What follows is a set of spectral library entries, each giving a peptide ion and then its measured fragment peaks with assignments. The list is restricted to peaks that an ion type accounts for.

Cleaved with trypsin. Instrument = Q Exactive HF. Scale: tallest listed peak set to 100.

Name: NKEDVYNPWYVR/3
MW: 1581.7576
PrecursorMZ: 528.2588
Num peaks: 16
102.06 10 Imm-E
112.09 4 Imm-R-NH3
136.08 100 Imm-Y
158.09 5 y1-NH3
159.09 7 Imm-W
175.12 40 y1
226.12 7 b2-NH3
235.11 13 b4-H2O++
274.19 6 y2
360.69 17 y5++
372.19 5 b3
437.25 21 y3
487.21 5 b4
586.28 11 b5
623.33 22 y4
720.38 38 y5
Conf.: very high